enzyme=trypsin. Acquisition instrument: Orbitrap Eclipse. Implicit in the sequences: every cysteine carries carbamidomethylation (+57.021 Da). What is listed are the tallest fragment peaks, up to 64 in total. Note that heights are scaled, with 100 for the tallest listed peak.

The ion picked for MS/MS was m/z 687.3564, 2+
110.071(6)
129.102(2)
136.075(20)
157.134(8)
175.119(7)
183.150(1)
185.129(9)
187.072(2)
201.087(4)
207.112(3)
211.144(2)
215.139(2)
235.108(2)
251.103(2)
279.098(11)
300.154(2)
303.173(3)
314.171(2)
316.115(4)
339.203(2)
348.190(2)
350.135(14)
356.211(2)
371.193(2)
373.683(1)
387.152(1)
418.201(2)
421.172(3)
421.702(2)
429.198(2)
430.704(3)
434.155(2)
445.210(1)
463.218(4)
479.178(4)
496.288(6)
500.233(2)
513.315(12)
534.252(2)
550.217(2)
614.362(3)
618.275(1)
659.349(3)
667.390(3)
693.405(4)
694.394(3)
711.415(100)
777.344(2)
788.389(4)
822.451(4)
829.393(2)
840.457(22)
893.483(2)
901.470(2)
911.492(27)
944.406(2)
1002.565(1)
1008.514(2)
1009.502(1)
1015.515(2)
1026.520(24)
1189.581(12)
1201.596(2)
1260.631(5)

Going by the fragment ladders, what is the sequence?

The precursor's neutral mass is 1372.698 Da, given m/z 687.3564 and charge 2+.

The y-ion series, read from the C-terminus, with a start of 19.018 (water plus a proton):
y1 175.119: +156.101 = R
y ion 513.315: +338.196 = a stretch that the mass alone does not identify
y ion 614.362: +101.047 = T
y ion 711.415: +97.053 = P
y ion 840.457: +129.042 = E
y ion 911.492: +71.035 = A
y ion 1026.520: +115.028 = D
y ion 1189.581: +163.061 = Y
y ion 1260.631: +71.050 = A
Last y ion to whole peptide (MH+): 113.07 = L/I

Here is the b series, read from the N-terminus and starting from a proton (1.007):
b2 185.129: +184.122 = tentatively A + L/I, order unknown
b3 348.190: +163.061 = Y
b4 463.218: +115.028 = D
b5 534.252: +71.034 = A

That gives LAYDAEPT(338.196 Da)R; these steps do not settle the rest. I and L are not distinguished.

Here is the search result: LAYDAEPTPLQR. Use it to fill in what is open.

PLQ accounts for the 338.196 gap (calc. 338.195).
Calculated mass 1372.699 Da; observed 1372.698 Da.

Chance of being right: 0.99
Assigned peaks: {"711.415": "y6", "911.492": "y8", "1026.520": "y9", "840.457": "y7", "136.075": "immonium Y", "350.135": "internal AYD", "513.315": "y4", "1189.581": "y10", "279.098": "internal YD", "185.129": "b2", "157.134": "a2", "175.119": "y1", "496.288": "y4-NH3", "1260.631": "y11", "316.115": "internal DAE", "463.218": "b4", "201.087": "internal AE", "822.451": "y7-H2O", "479.178": "internal YDAE", "693.405": "y6-H2O", "694.394": "y6-NH3", "421.172": "internal AYDA", "614.362": "y5", "207.112": "internal AY-CO", "251.103": "internal YD-CO", "235.108": "internal AY", "339.203": "internal PLQ", "356.211": "y6++", "893.483": "y8-H2O", "534.252": "b5", "1008.514": "y9-H2O", "187.072": "internal DA", "348.190": "b3", "211.144": "internal PL", "183.150": "internal PL-CO", "445.210": "b4-H2O", "1009.502": "y9-NH3"}